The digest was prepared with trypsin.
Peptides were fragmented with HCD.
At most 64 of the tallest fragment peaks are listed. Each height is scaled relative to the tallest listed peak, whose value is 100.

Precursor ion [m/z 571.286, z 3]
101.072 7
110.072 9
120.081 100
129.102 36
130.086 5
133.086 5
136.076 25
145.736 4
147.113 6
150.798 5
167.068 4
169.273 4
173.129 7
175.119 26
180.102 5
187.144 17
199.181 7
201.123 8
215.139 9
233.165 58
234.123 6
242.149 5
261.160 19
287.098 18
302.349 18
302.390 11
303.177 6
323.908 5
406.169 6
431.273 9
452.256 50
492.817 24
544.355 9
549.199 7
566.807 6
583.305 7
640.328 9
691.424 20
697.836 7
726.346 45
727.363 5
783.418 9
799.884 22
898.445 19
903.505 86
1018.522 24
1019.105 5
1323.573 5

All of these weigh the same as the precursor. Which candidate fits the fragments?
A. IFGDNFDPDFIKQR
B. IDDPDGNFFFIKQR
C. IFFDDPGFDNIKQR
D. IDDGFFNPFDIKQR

Choose A, IFGDNFDPDFIKQR.

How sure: secure
Assigned peaks: 101.072: imm Q, 120.081: imm F, 175.119: y1, 233.165: a2, 261.160: b2, 287.098: internal-GDN, 303.177: y2, 431.273: y3, 452.256: y7 2+, 544.355: y4, 583.305: y9 2+, 640.328: y10 2+, 691.424: y5, 697.836: y11 2+, 726.346: y12 2+, 799.884: y13 2+, 903.505: y7, 1018.522: y8